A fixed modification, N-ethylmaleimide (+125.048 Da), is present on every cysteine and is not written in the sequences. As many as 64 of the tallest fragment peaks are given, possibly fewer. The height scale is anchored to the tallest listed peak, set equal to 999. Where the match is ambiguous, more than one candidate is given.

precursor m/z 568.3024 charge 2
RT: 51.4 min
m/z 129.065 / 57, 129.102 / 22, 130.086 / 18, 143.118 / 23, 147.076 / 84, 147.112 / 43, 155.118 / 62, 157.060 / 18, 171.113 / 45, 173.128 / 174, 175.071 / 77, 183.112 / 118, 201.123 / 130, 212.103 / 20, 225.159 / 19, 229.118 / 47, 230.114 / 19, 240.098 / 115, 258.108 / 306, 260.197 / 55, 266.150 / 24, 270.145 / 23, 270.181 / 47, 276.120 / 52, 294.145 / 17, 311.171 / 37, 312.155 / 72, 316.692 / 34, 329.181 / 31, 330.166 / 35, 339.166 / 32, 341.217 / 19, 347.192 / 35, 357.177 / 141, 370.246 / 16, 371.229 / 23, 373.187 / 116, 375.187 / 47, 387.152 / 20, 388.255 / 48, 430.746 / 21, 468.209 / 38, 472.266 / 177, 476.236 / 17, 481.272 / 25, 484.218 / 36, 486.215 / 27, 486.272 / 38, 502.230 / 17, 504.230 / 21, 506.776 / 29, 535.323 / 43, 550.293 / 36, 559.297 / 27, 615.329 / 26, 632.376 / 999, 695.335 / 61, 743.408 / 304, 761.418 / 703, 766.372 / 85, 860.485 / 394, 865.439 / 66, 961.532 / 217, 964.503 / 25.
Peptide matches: {"SSTVEPFQLK": "99%"}
Modifications: none | Precursor error: -1.6 ppm | Bonds covered: 8 of 9 | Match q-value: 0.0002
Interpreted peaks:
m/z 129.102: y1-H2O
m/z 130.086: y1-NH3
m/z 147.076: a2
m/z 147.112: y1
m/z 157.060: b2-H2O
m/z 173.128: internal TV-CO
m/z 175.071: b2
m/z 183.112: internal TV-H2O
m/z 201.123: internal TV
m/z 229.118: internal VE
m/z 258.108: b3-H2O
m/z 260.197: y2
m/z 276.120: b3
m/z 312.155: internal TVE-H2O
m/z 316.692: y5^2
m/z 330.166: internal TVE
m/z 347.192: a4
m/z 357.177: b4-H2O
m/z 370.246: y3-H2O
m/z 371.229: y3-NH3
m/z 373.187: internal PFQ
m/z 375.187: b4
m/z 388.255: y3
m/z 430.746: y7^2
m/z 472.266: y8-H2O^2
m/z 476.236: a5
m/z 481.272: y8^2
m/z 486.215: b5-H2O
m/z 486.272: internal PFQL
m/z 502.230: internal EPFQ
m/z 504.230: b5
m/z 535.323: y4
m/z 559.297: prec-H2O^2
m/z 632.376: y5
m/z 743.408: y6-H2O
m/z 761.418: y6
m/z 860.485: y7
m/z 961.532: y8

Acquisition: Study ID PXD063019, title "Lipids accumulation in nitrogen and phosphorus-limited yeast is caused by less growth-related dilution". The study's record names Yarrowia lipolytica and Rhodotorula toruloides. Experimental condition: strain: IFO0880; material: cells; method: label-free data-dependent acquisition, Orbitrap Fusion Lumos. The digest was prepared with trypsin. Fragmentation | HCD.